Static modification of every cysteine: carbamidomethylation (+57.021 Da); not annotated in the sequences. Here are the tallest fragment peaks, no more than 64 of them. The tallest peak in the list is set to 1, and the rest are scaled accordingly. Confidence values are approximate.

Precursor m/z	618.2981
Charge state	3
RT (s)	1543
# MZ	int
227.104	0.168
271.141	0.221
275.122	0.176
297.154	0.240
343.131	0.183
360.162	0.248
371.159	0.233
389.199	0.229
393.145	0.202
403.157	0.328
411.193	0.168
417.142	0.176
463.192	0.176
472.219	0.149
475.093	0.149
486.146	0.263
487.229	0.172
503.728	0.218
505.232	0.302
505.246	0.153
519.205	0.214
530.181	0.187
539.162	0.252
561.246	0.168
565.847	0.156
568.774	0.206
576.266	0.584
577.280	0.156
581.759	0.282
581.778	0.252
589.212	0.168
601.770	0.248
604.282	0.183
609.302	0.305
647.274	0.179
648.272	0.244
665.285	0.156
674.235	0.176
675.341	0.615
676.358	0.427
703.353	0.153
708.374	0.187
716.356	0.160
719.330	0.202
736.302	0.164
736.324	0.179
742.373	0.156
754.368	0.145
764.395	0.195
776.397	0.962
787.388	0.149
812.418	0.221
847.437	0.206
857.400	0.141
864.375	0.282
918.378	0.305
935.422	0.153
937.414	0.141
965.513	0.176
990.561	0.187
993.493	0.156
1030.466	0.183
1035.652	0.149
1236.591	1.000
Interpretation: NYNATTAQAAATVATDGGR (confidence 99%)
Formula: C75H121N25O30 | Calculated monoisotopic mass: 1851.8711 Da | Intensity explained: 31% | Bond coverage: 10 of 18 | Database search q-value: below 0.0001 | Protein match: TonB-dependent outer membrane receptor (CCNA_02106, A0A0H3C874) | Protein positions: 164-182 | Protein's organism: Caulobacter vibrioides | Measured neutral mass: 1851.872 Da | Residues whose order the peaks leave open: N1-A4, T15-R19
Peak labels: 505.232: y5, 576.266: y6, 675.341: y7, 776.397: y8, 847.437: y9, 463.192: b4, 665.285: b6, 736.324: b7, 864.375: b8, 935.422: b9, 487.229: y5-H2O, 647.274: b6-H2O, 648.272: b6-NH3, 918.378: b9-NH3, 271.141: internal-AQA

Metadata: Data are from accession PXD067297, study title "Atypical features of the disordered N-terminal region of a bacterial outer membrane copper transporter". Sample: Caulobacter vibrioides NA1000. Recorded for this sample: strain: NA1000; medium: PYE. Protein cleavage by trypsin. Instrument = timsTOF Pro.